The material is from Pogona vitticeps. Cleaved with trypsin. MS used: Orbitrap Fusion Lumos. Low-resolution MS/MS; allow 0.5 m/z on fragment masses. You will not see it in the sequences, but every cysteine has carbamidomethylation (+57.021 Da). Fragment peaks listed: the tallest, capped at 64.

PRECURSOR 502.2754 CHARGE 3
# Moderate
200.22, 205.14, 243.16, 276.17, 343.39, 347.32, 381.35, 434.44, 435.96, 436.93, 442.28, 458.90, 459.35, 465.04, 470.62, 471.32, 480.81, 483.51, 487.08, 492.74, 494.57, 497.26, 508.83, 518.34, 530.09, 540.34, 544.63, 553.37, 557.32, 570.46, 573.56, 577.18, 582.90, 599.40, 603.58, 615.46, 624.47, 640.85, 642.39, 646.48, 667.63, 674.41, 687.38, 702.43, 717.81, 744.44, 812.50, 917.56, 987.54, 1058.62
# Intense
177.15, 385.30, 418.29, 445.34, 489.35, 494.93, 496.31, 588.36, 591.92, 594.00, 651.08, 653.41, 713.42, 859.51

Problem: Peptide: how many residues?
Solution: It contains 15 residues.

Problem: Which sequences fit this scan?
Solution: GFNKAKDGVVAAAEK - confident, 99%

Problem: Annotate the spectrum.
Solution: a2 177.15; b2 205.14; y2 276.17; y3 347.32; b7++ 381.35; y4 418.29; b9++ 459.35; y5-H2O 471.32; y5 489.35; y10++ 494.57; prec-H2O+++ 496.31; b10++ 508.83; b5 518.34; y11++ 530.09; b11++ 544.63; y6 588.36; y12++ 594.00; b13++ 615.46; b6 646.48; y13++ 651.08; y7 687.38; y8 744.44; y9 859.51; b9 917.56; y10 987.54; y11 1058.62

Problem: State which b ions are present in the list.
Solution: b2, b5, b6, b7, b9, b10, b11 and b13.

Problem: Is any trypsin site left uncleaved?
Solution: 2, namely after K4 and K6.

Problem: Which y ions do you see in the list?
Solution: y2, y3, y4, y5, y6, y7, y8, y9, y10, y11, y12 and y13.

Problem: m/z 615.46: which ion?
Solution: Assignment for m/z 615.46: b13++, i.e. the first 13 residues (GFNKAKDGVVAAA), charge 2+.